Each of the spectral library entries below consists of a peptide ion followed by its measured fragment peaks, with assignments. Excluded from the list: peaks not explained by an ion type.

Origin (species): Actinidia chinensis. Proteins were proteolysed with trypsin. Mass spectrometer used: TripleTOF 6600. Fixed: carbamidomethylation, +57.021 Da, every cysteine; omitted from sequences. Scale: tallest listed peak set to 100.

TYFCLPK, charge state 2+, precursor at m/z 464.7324
120.081	25	Imm-F
237.124	49	a2
244.167	11	y2
265.115	5	b2
455.725	5	parent-H2O²⁺
517.273	11	y4
664.347	100	y5
764.342	3	b6-H2O
827.399	10	y6
Certainty: probable

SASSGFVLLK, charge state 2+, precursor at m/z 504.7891
129.103	5	y1-H2O
131.081	38	a2
147.111	6	y1
159.075	39	b2
246.111	8	b3
373.275	10	y3
416.749	8	y8-H2O²⁺
495.785	27	parent-H2O²⁺
676.434	26	y6
763.472	33	y7
832.492	4	y8-H2O
844.448	4	b9-H2O
850.509	100	y8
921.546	3	y9
Certainty: secure

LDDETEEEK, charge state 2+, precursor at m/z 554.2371
147.112	5	y1
229.118	14	b2
276.154	5	y2
344.149	9	b3
405.198	7	y3
534.244	12	y4
635.296	17	y5
764.322	6	y6
861.351	7	y7-H2O
879.360	100	y7
976.367	5	y8-H2O
994.385	53	y8
Certainty: secure

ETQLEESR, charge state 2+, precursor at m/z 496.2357
175.121	4	y1
203.102	11	a2
213.087	4	b2-H2O
262.155	26	y2
341.145	41	b3-H2O
372.189	10	y6-H2O²⁺
381.193	11	y6²⁺
391.193	66	y3
454.224	11	b4-H2O
472.242	7	b4
487.228	19	parent-H2O²⁺
502.234	11	y4-H2O
520.234	100	y4
583.282	13	b5-H2O
633.321	88	y5
744.352	11	y6-NH3
761.385	30	y6
862.416	4	y7
Certainty: secure

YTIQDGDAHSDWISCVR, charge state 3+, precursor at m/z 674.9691
110.069	14	Imm-H
136.076	73	Imm-Y
159.089	9	Imm-W
175.118	14	y1
237.123	65	a2
242.151	14	int. IQ
265.117	95	b2
360.190	33	b3-H2O
521.248	46	y4
634.335	23	y5
673.295	18	y11²⁺
701.812	32	y12²⁺
930.430	41	y16²⁺
1022.482	64	y8
1159.520	18	y9
1230.583	9	y10
1517.651	50	y13
1628.676	46	y14-NH3
1645.695	55	y14
1758.779	100	y15
Certainty: secure

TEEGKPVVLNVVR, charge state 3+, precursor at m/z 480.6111
175.119	4	y1
186.125	4	int. GK
203.103	37	a2
231.098	54	b2
274.185	7	y2
300.698	5	y5²⁺
360.139	3	b3
371.195	2	b7²⁺
373.256	8	y3
448.290	6	y8²⁺
474.613	7	parent-H2O³⁺
477.272	4	b9²⁺
487.296	42	y4
540.851	7	y10²⁺
596.365	25	y11-H2O²⁺
600.382	39	y5
605.370	100	y11²⁺
669.891	13	y12²⁺
699.446	11	y6
741.378	15	b7
840.445	25	b8
895.575	42	y8
953.528	4	b9
1320.760	3	y12-H2O
Certainty: secure